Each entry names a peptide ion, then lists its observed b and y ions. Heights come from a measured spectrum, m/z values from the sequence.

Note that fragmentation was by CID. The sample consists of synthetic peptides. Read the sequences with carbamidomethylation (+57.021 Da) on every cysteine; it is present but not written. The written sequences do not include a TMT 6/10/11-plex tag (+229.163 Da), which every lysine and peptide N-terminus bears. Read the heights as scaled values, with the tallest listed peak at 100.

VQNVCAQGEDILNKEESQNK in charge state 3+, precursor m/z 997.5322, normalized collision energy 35
peak 830.439 / 100.0 (b5)
peak 1251.139 / 100.0 (b18++)
peak 1187.110 / 80.0 (b17++)
peak 1143.594 / 60.0 (b16++)
peak 1331.679 / 60.0 (y19++)
peak 571.340 / 40.0 (b3)
peak 705.409 / 40.0 (y4)
peak 774.443 / 40.0 (y9++)
peak 834.452 / 40.0 (y5)
peak 888.499 / 40.0 (y11++)
peak 901.476 / 40.0 (b6)
peak 953.020 / 40.0 (y12++)
peak 1161.094 / 40.0 (y16++)
peak 1308.160 / 40.0 (b19++)
peak 1330.626 / 40.0 (b10)
peak 376.276 / 20.0 (y1)
peak 618.377 / 20.0 (y3)
peak 670.409 / 20.0 (b4)
peak 717.901 / 20.0 (y8++)
peak 963.494 / 20.0 (y6)
peak 981.531 / 20.0 (y13++)
peak 1215.599 / 20.0 (b9)
peak 1267.650 / 20.0 (y18++)

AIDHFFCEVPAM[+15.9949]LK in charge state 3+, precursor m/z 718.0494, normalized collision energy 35
peak 674.831 / 100.0 (b9++)
peak 804.485 / 67.0 (y5)
peak 625.297 / 52.0 (b8++)
peak 402.746 / 18.0 (y5++)
peak 1348.656 / 8.0 (b9)
peak 489.360 / 7.0 (y2)
peak 666.377 / 7.0 (b4)
peak 376.276 / 6.0 (y1)
peak 560.776 / 6.0 (b7++)
peak 480.761 / 4.0 (b6++)
peak 636.395 / 4.0 (y3)
peak 707.432 / 4.0 (y4)
peak 813.446 / 4.0 (b5)
peak 903.553 / 4.0 (y6)
peak 960.514 / 4.0 (b6)
peak 407.226 / 3.0 (b5++)
peak 529.318 / 3.0 (b3)
peak 758.876 / 3.0 (b11++)
peak 333.692 / 2.0 (b4++)
peak 832.394 / 2.0 (b12++)
peak 888.936 / 2.0 (b13++)
peak 1032.596 / 2.0 (y7)
peak 1192.627 / 2.0 (y8)
peak 452.280 / 1.0 (y6++)
peak 670.351 / 1.0 (y9++)
peak 812.415 / 1.0 (y11++)
peak 1249.587 / 1.0 (b8)

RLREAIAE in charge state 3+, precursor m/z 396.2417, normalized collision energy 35
peak 484.814 / 100.0 (b6++)
peak 520.332 / 94.6 (b7++)
peak 328.232 / 41.9 (b3++)
peak 428.272 / 35.1 (b5++)
peak 148.060 / 33.8 (y1)
peak 219.098 / 27.0 (y2)
peak 386.271 / 24.3 (b1)
peak 499.355 / 6.8 (b2)
peak 332.182 / 4.1 (y3)
peak 344.685 / 4.1 (y6++)
peak 193.639 / 2.7 (b1++)
peak 250.181 / 2.7 (b2++)

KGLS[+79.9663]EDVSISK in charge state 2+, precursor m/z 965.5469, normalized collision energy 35
peak 762.492 / 100.0 (y5)
peak 587.428 / 43.0 (b1)
peak 663.424 / 38.0 (y4)
peak 1168.602 / 38.0 (b6)
peak 1006.562 / 34.0 (y7)
peak 463.308 / 33.0 (y2)
peak 877.519 / 30.0 (y6)
peak 376.276 / 28.0 (y1)
peak 757.534 / 25.0 (b3)
peak 576.392 / 16.0 (y3)
peak 1343.666 / 14.0 (y10)
peak 644.450 / 12.0 (b2)
peak 924.532 / 11.0 (b4)
peak 1267.670 / 11.0 (b7)
peak 634.339 / 7.0 (b7++)
peak 1053.575 / 7.0 (b5)
peak 1173.560 / 7.0 (y8)
peak 672.336 / 5.0 (y10++)
peak 677.855 / 5.0 (b8++)
peak 777.913 / 5.0 (b10++)
peak 1467.786 / 5.0 (b9)
peak 643.826 / 4.0 (y9++)
peak 1554.818 / 4.0 (b10)
peak 584.804 / 3.0 (b6++)
peak 734.397 / 3.0 (b9++)
peak 527.291 / 2.0 (b5++)
peak 1286.644 / 2.0 (y9)
peak 1354.702 / 2.0 (b8)

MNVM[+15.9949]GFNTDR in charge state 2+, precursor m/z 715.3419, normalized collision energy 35
peak 1255.565 / 100.0 (b9)
peak 574.322 / 61.3 (b3)
peak 475.254 / 38.7 (b2)
peak 361.211 / 35.5 (b1)
peak 925.447 / 30.6 (b6)
peak 1069.473 / 29.0 (y9)
peak 856.362 / 17.7 (y7)
peak 778.379 / 14.5 (b5)
peak 1039.490 / 14.5 (b7)
peak 652.305 / 12.9 (y5)
peak 721.357 / 12.9 (b4)
peak 290.146 / 11.3 (y2)
peak 505.237 / 9.7 (y4)
peak 955.430 / 9.7 (y8)
peak 709.326 / 8.1 (y6)
peak 1140.538 / 8.1 (b8)
peak 391.194 / 4.8 (y3)
peak 428.685 / 3.2 (y7++)